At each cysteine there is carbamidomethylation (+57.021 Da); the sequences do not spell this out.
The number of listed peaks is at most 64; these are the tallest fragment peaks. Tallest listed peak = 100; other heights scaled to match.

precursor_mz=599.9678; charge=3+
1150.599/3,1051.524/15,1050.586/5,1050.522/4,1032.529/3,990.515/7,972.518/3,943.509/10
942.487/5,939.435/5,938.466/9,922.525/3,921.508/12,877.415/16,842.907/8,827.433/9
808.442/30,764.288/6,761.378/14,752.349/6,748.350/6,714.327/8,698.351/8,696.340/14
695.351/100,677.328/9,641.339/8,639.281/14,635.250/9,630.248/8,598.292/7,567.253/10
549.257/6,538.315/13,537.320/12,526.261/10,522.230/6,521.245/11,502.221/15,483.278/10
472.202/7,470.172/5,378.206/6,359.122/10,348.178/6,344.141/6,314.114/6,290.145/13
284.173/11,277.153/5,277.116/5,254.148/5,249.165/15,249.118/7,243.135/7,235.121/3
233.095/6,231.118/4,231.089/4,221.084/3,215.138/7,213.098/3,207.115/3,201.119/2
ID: IYGADDIELLPDAQHK - very strong
Modifications: none
Chemical formula: C80H124N20O27
Error: -7.2 ppm
Explained intensity: 40%
Backbone bonds with an ion: 8 of 15
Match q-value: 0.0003
Stretches of unproven order: G3-I7, D12-Q14, H15-K16
What each peak is: 284.173 y2 | 598.292 y5 | 695.351 y6 | 348.178 y6(2+) | 808.442 y7 | 921.508 y8 | 761.378 y14(2+) | 842.907 y15(2+) | 277.153 b2 | 748.350 b7 | 677.328 y6-18 | 1032.529 y9-18 | 502.221 b5-18 | 249.165 a2

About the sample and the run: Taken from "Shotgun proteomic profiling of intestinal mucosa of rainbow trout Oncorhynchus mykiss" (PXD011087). The sample was taken from Oncorhynchus mykiss. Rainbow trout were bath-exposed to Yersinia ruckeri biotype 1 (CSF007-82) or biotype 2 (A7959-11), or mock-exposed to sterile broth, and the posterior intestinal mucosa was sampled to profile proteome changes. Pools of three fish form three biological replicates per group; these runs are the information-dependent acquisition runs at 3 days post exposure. Conditions of this sample: material: posterior intestinal mucosa; treatment: Yersinia ruckeri biotype 1 (CSF007-82) bath exposure; time: 3 days post exposure; extract: FASP tryptic digest. Enzymatic digestion was performed using trypsin. The mass spectrometer used for acquisition was TripleTOF 5600.